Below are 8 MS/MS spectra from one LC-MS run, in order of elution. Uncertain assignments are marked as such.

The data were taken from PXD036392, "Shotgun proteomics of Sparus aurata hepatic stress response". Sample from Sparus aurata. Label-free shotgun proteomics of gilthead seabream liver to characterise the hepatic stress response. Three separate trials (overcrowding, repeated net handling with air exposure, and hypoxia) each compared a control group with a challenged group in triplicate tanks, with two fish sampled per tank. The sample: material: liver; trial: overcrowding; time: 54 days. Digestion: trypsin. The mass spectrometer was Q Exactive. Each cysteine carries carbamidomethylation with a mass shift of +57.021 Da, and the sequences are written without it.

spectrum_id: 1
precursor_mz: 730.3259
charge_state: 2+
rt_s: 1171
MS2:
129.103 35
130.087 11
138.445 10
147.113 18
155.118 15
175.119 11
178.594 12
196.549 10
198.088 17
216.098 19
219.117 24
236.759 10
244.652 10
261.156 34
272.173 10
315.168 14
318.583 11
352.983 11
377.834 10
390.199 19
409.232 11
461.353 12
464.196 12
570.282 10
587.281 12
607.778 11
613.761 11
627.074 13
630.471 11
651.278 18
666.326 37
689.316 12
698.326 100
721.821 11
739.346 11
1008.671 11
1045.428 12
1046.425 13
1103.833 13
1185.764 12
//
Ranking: unassigned

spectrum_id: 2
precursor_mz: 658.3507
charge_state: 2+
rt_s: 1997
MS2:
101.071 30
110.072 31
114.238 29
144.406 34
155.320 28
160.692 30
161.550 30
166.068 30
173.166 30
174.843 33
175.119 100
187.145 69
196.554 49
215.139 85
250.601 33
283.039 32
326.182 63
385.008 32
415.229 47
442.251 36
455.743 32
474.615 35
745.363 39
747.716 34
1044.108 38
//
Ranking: no peptide assigned

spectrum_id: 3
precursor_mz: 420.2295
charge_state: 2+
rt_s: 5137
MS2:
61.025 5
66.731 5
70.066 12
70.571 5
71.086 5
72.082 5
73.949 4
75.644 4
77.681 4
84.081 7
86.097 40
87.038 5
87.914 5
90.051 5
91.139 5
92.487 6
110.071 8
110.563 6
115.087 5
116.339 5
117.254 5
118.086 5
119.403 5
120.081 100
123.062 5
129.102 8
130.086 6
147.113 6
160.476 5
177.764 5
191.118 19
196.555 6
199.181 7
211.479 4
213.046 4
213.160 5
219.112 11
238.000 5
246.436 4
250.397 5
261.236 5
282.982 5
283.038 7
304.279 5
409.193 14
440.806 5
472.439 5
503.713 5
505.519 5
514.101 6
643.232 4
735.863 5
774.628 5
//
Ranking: no peptide assigned

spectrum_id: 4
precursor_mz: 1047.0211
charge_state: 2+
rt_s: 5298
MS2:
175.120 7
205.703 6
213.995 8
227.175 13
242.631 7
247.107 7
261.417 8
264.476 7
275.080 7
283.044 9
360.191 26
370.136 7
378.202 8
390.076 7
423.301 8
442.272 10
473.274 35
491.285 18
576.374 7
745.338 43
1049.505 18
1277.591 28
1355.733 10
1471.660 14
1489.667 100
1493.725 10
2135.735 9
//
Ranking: no peptide assigned

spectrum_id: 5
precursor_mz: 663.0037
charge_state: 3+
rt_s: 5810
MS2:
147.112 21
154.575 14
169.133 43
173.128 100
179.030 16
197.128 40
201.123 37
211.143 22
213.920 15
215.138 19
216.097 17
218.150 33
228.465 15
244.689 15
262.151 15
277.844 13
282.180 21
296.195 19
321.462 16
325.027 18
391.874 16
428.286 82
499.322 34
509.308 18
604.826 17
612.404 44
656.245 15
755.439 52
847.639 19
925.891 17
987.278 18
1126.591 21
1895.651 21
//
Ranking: unassigned

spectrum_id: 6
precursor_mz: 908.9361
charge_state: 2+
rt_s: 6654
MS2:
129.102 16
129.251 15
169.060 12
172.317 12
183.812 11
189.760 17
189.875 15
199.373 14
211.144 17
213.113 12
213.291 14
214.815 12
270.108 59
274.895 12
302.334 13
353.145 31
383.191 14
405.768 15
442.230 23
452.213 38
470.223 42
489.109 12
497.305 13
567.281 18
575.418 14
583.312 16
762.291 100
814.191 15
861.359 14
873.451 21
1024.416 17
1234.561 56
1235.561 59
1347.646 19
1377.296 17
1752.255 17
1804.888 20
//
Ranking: unassigned

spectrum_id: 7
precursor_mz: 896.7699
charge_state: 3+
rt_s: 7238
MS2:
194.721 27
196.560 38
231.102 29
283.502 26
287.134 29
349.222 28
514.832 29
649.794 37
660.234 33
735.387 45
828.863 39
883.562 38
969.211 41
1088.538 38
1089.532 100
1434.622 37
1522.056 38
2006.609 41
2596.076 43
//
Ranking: unknown

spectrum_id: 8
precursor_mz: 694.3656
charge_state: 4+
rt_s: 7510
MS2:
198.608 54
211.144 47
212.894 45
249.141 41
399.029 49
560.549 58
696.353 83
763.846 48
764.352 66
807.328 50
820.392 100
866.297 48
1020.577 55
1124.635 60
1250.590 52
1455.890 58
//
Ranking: unknown